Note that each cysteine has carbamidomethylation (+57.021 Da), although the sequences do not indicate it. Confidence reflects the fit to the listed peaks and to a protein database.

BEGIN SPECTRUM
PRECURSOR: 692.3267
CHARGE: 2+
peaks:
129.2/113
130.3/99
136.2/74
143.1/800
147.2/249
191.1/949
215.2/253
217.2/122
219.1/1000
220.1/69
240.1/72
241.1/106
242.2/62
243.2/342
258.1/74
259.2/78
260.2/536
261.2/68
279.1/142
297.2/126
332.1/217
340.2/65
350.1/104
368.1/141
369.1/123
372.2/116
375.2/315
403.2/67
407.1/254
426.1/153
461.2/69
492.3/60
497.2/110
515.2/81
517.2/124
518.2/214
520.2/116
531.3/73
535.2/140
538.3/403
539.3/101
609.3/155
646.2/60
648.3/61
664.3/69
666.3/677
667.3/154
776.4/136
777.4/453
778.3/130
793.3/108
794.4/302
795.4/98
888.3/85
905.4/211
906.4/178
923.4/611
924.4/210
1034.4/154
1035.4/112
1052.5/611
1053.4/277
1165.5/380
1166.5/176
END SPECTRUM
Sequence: SMLEEQGAYDIK - 0.99
Modifications: none
Elemental formula: C59H94N14O22S
Share of listed intensity explained: 66%
Bonds covered: 10 of 11
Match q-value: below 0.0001
From protein: Small ribosomal subunit protein bS6 (rpsF, Q10XV0)
Protein positions: 30-41
Labelled peaks: {"219.1": "b2", "191.1": "a2", "666.3": "y6", "923.4": "y8", "1052.5": "y9", "260.2": "y2", "777.4": "y7-NH3", "538.3": "y4", "1165.5": "y10", "243.2": "y2-NH3", "375.2": "y3", "794.4": "y7", "1053.4": "y9 iso1", "147.2": "y1", "332.1": "b3", "905.4": "y8-H2O", "924.4": "y8 iso1", "1166.5": "y10 iso1", "609.3": "y5", "667.3": "y6 iso1", "776.4": "y7-H2O", "778.3": "y7-NH3 iso1", "520.2": "y4-H2O", "129.2": "y1-H2O", "539.3": "y4 iso1", "795.4": "y7 iso1", "136.2": "imm(Y)", "461.2": "b4", "648.3": "y6-H2O"}

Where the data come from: Species of origin: Trichodesmium erythraeum IMS101. enzyme=trypsin. Data acquired on Orbitrap Fusion. Fragment masses are of low resolution, good to about 0.5 m/z.